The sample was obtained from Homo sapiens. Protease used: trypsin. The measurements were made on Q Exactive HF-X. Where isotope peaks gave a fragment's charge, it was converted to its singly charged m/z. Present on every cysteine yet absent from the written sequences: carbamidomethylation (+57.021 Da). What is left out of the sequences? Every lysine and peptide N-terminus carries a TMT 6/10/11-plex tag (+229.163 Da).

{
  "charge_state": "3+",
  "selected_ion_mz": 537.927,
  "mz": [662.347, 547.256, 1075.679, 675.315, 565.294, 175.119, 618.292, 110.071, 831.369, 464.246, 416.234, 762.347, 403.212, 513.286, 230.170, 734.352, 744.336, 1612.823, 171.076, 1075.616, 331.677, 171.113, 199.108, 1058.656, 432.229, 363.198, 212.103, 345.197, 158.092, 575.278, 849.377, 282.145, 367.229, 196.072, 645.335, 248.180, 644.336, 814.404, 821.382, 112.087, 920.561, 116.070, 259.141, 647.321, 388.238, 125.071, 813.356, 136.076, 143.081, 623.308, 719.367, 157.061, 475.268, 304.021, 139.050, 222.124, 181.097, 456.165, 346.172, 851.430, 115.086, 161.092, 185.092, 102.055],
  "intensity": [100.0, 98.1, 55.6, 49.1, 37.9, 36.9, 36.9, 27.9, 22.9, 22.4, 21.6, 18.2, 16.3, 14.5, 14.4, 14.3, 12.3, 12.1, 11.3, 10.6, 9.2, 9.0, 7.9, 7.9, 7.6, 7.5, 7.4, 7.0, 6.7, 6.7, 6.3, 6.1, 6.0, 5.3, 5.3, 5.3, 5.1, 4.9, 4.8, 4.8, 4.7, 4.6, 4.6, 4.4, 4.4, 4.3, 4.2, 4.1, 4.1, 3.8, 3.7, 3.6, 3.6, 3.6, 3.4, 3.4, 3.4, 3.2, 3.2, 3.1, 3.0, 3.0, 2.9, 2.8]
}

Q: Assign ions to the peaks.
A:
175.119 y1 +R
363.198 y3 +ST
464.246 y4 +T
565.294 y5 +T
662.347 y6 +P
331.677 y6++
345.197 b1 +D
432.229 b2 +S
547.256 b3 +D
618.292 b4 +A
675.315 b5 +G
762.347 b6 +S
849.377 b7 +S
158.092 y1-NH3
259.141 y2-NH3
346.172 y3-NH3
644.336 y6-H2O
744.336 b6-H2O
831.369 b7-H2O
647.321 a5
734.352 a6
821.382 a7
171.113 internal TP-CO
181.097 internal TP-H2O
199.108 internal TP
112.087 imm. R-NH3
230.170 intact tag

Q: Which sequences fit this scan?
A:
- DSDAGSSTPTTSTR | 0.99